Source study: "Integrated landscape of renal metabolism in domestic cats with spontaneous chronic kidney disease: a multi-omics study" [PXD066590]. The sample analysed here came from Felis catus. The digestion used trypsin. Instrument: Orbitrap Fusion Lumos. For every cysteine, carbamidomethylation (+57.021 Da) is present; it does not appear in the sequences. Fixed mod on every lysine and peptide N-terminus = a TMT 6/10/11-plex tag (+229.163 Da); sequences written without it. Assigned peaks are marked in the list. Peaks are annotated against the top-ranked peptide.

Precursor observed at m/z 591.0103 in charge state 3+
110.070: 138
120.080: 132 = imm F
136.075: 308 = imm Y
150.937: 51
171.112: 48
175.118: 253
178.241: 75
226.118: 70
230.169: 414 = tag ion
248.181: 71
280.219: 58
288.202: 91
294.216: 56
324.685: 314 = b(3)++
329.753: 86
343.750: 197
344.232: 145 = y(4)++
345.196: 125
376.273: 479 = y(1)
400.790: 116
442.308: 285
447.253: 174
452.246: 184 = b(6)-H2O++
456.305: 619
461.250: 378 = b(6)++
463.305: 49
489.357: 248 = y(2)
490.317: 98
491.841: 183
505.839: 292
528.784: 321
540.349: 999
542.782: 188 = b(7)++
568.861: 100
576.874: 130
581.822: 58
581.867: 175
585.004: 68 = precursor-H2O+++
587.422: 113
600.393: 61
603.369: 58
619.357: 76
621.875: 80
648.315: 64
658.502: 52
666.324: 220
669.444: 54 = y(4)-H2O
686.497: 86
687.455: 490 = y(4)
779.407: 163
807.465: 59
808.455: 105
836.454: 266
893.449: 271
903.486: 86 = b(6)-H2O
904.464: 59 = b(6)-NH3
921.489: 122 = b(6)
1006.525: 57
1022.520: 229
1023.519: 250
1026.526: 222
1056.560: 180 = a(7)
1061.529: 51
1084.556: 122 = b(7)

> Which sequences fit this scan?
RFDVSSYPTLK
Probability correct: 0.99